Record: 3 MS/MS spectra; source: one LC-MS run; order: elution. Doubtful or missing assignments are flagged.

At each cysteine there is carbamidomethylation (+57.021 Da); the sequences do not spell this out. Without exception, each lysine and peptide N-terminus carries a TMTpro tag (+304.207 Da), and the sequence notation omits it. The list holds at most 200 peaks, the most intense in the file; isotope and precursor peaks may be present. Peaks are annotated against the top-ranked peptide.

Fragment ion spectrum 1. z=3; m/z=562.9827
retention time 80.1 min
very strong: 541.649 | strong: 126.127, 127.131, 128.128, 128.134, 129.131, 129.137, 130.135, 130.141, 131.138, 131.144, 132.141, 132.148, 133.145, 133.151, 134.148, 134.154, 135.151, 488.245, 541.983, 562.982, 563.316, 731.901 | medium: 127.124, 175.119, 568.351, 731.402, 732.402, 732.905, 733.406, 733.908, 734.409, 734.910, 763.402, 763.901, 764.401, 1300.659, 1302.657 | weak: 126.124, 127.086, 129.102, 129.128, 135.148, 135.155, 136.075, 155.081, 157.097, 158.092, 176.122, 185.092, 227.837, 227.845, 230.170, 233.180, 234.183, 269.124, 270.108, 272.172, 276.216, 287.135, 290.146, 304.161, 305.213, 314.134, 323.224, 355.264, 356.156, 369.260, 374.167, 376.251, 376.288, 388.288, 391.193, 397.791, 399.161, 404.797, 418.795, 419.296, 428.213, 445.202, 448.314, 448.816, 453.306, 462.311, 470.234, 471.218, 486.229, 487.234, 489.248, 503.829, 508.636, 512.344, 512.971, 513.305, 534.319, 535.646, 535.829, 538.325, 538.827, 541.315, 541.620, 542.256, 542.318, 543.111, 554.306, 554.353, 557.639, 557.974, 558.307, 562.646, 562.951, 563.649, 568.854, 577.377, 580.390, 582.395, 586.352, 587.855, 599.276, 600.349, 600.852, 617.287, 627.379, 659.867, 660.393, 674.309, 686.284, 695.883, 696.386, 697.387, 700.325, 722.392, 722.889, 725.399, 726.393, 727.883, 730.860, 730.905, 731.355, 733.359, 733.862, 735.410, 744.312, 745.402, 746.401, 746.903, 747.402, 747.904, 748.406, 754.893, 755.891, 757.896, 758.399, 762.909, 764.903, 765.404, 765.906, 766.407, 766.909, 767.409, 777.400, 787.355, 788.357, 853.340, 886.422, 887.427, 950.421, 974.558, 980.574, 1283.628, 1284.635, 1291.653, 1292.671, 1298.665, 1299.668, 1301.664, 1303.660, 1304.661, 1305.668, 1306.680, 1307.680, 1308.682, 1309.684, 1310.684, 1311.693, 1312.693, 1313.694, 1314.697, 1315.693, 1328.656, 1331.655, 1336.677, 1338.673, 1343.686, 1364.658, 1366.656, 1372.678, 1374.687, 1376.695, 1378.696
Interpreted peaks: 175.119 -> y1, 304.161 -> y2, 391.193 -> y3, 488.245 -> y4, 617.287 -> y5, 950.421 -> y8, 369.260 -> b1 2+, 418.795 -> b2 2+, 462.311 -> b3 2+, 535.829 -> b4 2+, 600.349 -> b5 2+, 158.092 -> y1-NH3, 287.135 -> y2-NH3, 374.167 -> y3-NH3, 470.234 -> y4-H2O, 471.218 -> y4-NH3, 599.276 -> y5-H2O, 700.325 -> y6-CH4SO, 787.355 -> y7-CH4SO, 886.422 -> y8-CH4SO, 453.306 -> b3-H2O 2+, 747.904 -> b8-H2O 2+, 541.649 -> prec-CH4SO 3+, 562.982 -> prec 3+, 305.213 -> tag ion, 126.124 -> tag reporter, 126.127 -> tag reporter, 127.124 -> tag reporter, 127.131 -> tag reporter, 128.128 -> tag reporter, 128.134 -> tag reporter, 129.128 -> tag reporter, 129.131 -> tag reporter, 129.137 -> tag reporter, 130.135 -> tag reporter, 130.141 -> tag reporter, 131.138 -> tag reporter, 131.144 -> tag reporter, 132.141 -> tag reporter, 132.148 -> tag reporter, 133.145 -> tag reporter, 133.151 -> tag reporter, 134.148 -> tag reporter, 134.154 -> tag reporter, 135.148 -> tag reporter, 135.151 -> tag reporter, 135.155 -> tag reporter, 176.122 -> y1 isotope, 419.296 -> b2 2+ isotope, 489.248 -> y4 isotope, 541.983 -> prec-CH4SO 3+ isotope, 542.318 -> prec-CH4SO 3+ 2nd isotope, 563.316 -> prec 3+ isotope, 563.649 -> prec 3+ 2nd isotope, 600.852 -> b5 2+ isotope, 748.406 -> b8-H2O 2+ isotope, 788.357 -> y7-CH4SO isotope, 887.427 -> y8-CH4SO isotope
Possible identities:
1. KVSM(ox)EPSER, confident, 99%
Formula: C59[13C]14H125N15[15N]4O23S
Share of listed intensity explained: 68%
Protein: F-actin-uncapping protein LRRC16A (CARMIL1, Q5VZK9)

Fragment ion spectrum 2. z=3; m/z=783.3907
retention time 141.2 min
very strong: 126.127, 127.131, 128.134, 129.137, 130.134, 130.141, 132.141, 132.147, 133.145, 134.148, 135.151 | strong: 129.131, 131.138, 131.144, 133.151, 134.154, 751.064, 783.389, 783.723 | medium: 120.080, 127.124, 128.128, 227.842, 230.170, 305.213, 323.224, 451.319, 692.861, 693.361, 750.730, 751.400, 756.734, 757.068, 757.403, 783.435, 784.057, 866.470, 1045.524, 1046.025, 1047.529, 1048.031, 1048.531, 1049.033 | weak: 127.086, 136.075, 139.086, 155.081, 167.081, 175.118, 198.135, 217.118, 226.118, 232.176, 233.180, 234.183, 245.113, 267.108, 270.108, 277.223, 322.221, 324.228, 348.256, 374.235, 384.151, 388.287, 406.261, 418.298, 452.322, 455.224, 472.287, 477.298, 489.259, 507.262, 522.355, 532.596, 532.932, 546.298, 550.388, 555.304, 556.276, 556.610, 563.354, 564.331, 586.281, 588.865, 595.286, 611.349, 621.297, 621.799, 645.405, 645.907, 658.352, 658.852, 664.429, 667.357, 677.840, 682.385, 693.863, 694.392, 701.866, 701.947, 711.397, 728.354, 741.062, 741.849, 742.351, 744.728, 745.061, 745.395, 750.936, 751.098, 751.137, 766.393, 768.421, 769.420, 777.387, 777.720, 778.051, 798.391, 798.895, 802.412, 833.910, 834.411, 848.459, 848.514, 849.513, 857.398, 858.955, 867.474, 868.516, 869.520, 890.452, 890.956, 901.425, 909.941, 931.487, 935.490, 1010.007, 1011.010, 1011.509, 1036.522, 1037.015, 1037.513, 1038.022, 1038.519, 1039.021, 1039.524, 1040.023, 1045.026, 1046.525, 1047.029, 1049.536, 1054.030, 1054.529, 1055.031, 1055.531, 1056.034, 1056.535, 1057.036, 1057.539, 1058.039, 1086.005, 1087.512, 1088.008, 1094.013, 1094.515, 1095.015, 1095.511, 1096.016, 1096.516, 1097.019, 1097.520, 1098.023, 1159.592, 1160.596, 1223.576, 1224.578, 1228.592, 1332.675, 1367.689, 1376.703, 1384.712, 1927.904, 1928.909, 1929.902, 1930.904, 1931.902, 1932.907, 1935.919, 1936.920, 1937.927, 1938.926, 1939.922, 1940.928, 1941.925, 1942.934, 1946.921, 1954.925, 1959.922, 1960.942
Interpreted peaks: 451.319 -> y1, 611.349 -> y2, 682.385 -> y3, 866.470 -> y5, 595.286 -> y7 2+, 406.261 -> b1, 477.298 -> b2, 564.331 -> b3, 711.397 -> b4, 768.421 -> b5, 931.487 -> b6, 1159.592 -> b8, 658.352 -> b9 2+, 741.849 -> b10 2+, 848.459 -> y5-H2O, 935.490 -> y6-H3PO4, 546.298 -> y7-H3PO4 2+, 586.281 -> y7-H2O 2+, 1384.712 -> b10-H3PO4, 692.861 -> b10-H3PO4 2+, 750.730 -> prec-H3PO4 3+, 777.387 -> prec-H2O 3+, 777.720 -> prec-NH3 3+, 783.389 -> prec 3+, 120.080 -> Imm-F, 136.075 -> Imm-Y, 305.213 -> tag ion, 126.127 -> tag reporter, 127.124 -> tag reporter, 127.131 -> tag reporter, 128.128 -> tag reporter, 128.134 -> tag reporter, 129.131 -> tag reporter, 129.137 -> tag reporter, 130.134 -> tag reporter, 130.141 -> tag reporter, 131.138 -> tag reporter, 131.144 -> tag reporter, 132.141 -> tag reporter, 132.147 -> tag reporter, 133.145 -> tag reporter, 133.151 -> tag reporter, 134.148 -> tag reporter, 134.154 -> tag reporter, 135.151 -> tag reporter, 452.322 -> y1 isotope, 658.852 -> b9 2+ isotope, 693.361 -> b10-H3PO4 2+ isotope, 693.863 -> b10-H3PO4 2+ 2nd isotope, 742.351 -> b10 2+ isotope, 751.064 -> prec-H3PO4 3+ isotope, 751.400 -> prec-H3PO4 3+ 2nd isotope, 769.420 -> b5 isotope, 778.051 -> prec-NH3 3+ isotope, 783.723 -> prec 3+ isotope, 784.057 -> prec 3+ 2nd isotope, 867.474 -> y5 isotope, 1160.596 -> b8 isotope
Possible identities:
1. TASFGYLDRS(ph)PSACK, confident, 99%
Formula: C87[13C]14H161N22[15N]4O33PS
Share of listed intensity explained: 73%
Protein: DENN domain-containing protein 2B (DENND2B, P78524)

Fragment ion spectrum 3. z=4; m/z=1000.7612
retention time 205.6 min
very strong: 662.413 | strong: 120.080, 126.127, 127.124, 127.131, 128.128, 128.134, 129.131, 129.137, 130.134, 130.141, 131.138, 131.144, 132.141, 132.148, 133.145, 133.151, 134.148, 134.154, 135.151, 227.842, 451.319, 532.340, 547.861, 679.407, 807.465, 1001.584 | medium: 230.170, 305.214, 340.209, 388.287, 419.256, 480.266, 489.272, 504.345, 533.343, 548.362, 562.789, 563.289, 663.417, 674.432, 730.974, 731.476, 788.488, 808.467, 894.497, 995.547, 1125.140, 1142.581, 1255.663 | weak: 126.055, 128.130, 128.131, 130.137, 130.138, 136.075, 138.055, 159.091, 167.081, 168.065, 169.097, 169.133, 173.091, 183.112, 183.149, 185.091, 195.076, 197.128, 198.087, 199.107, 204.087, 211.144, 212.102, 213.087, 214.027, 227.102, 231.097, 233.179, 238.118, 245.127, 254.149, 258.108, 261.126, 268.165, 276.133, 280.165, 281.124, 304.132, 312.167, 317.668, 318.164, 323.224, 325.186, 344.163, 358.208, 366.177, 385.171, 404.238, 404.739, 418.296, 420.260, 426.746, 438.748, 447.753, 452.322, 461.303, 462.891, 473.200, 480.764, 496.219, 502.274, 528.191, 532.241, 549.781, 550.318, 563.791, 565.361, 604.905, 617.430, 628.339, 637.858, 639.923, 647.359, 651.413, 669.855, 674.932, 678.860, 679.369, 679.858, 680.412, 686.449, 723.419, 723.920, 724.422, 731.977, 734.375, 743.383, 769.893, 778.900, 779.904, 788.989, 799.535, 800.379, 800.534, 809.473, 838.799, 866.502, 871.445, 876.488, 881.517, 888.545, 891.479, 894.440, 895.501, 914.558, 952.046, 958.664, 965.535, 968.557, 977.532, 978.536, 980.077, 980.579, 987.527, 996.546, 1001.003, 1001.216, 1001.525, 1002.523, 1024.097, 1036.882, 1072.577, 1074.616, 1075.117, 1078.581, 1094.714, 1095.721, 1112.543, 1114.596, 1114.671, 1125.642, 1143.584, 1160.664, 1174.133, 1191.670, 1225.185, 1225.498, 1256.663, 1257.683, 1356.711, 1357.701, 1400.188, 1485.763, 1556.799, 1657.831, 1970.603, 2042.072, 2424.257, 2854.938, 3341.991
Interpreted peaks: 451.319 -> y1, 565.361 -> y2, 662.413 -> y3, 1094.714 -> y4, 547.861 -> y4 2+, 639.923 -> y6 2+, 723.419 -> y7 2+, 419.256 -> b1, 532.340 -> b2, 679.407 -> b3, 807.465 -> b4, 894.497 -> b5, 995.547 -> b6, 1142.581 -> b7, 1255.663 -> b8, 1356.711 -> b9, 1485.763 -> b10, 1556.799 -> b11, 1657.831 -> b12, 674.432 -> y7-H3PO4 2+, 730.974 -> y8-H3PO4 2+, 788.488 -> y9-H3PO4 2+, 888.545 -> y11-H3PO4 2+, 1072.577 -> y14-H3PO4 2+, 876.488 -> b5-H2O, 977.532 -> b6-H2O, 1078.581 -> b7-CH4SO, 1191.670 -> b8-CH4SO, 504.345 -> a2, 651.413 -> a3, 866.502 -> a5, 173.091 -> int(AT), 212.102 -> int(PN), 213.087 -> int(TE-H2O), 231.097 -> int(TE), 261.126 -> int(M(ox)L), 276.133 -> int(FQ), 617.430 -> int(AIK), 120.080 -> Imm-F, 305.214 -> tag ion, 126.127 -> tag reporter, 127.124 -> tag reporter, 127.131 -> tag reporter, 128.128 -> tag reporter, 128.130 -> tag reporter, 128.131 -> tag reporter, 128.134 -> tag reporter, 129.131 -> tag reporter, 129.137 -> tag reporter, 130.134 -> tag reporter, 130.137 -> tag reporter, 130.138 -> tag reporter, 130.141 -> tag reporter, 131.138 -> tag reporter, 131.144 -> tag reporter, 132.141 -> tag reporter, 132.148 -> tag reporter, 133.145 -> tag reporter, 133.151 -> tag reporter, 134.148 -> tag reporter, 134.154 -> tag reporter, 135.151 -> tag reporter, 420.260 -> b1 isotope, 452.322 -> y1 isotope, 533.343 -> b2 isotope, 548.362 -> y4 2+ isotope, 663.417 -> y3 isotope, 674.932 -> y7-H3PO4 2+ isotope, 680.412 -> b3 isotope, 723.920 -> y7 2+ isotope, 724.422 -> y7 2+ 2nd isotope, 731.476 -> y8-H3PO4 2+ isotope, 731.977 -> y8-H3PO4 2+ 2nd isotope, 788.989 -> y9-H3PO4 2+ isotope, 808.467 -> b4 isotope, 809.473 -> b4 2nd isotope, 895.501 -> b5 isotope, 978.536 -> b6-H2O isotope, 996.546 -> b6 isotope, 1095.721 -> y4 isotope, 1143.584 -> b7 isotope, 1256.663 -> b8 isotope
Possible identities:
1. NIFQSTM(ox)LTEATTSNS(ph)SLDIS(ph)AIKPNK, possible, 60%
2. NIFQSTM(ox)LTEATTS(ph)NSSLDIS(ph)AIKPNK, unlikely, 35%
Too few site-determining ions to place the modification firmly.
Protein: Mis18-binding protein 1 (MIS18BP1, Q6P0N0)

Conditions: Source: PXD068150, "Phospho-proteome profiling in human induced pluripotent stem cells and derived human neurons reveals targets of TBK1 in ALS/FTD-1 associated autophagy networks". The sample was obtained from Homo sapiens. Peptides were generated by digestion with trypsin. Precursor fragmentation: HCD.